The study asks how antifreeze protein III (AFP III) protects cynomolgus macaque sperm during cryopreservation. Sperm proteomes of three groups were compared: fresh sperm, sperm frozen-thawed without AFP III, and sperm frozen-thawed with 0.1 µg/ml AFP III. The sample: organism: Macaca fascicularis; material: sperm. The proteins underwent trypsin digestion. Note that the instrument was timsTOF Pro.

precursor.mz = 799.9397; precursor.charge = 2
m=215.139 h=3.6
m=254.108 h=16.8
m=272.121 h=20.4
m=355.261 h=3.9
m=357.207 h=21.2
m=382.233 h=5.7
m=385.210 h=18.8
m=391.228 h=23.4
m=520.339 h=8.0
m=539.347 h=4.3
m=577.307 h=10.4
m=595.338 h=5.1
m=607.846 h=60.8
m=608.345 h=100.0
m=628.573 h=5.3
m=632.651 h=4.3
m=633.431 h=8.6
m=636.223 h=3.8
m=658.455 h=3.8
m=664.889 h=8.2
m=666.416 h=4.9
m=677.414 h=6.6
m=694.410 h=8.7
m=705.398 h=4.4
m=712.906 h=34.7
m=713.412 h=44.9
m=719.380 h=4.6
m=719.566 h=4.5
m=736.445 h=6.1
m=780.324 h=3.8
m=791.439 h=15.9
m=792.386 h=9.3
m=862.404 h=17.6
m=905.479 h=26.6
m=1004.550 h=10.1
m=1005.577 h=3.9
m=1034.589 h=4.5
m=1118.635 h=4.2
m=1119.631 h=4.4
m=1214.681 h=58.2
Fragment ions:
m/z 607.85: y10(2+)
m/z 1214.68: y10
m/z 713.41: y12(2+) iso1
m/z 712.91: y12(2+)
m/z 905.48: y7
m/z 391.23: y3
m/z 357.21: a4
m/z 272.12: b3
m/z 385.21: b4
m/z 254.11: b3-H2O
m/z 791.44: parent-NH3(2+)
m/z 577.31: y4
m/z 1004.55: y8
m/z 792.39: y6
m/z 694.41: b7
m/z 633.43: internal PLPLVL
m/z 595.34: b6
m/z 666.42: a7
Candidate: SSPLPLVLNTWPFK
ID confidence: 0.99
Modifications: none
Precursor error: -13.7 ppm
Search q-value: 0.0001
Measured neutral mass: 1597.865 Da
Order not shown by the fragments: P5-L6, N9-T10, P12-K14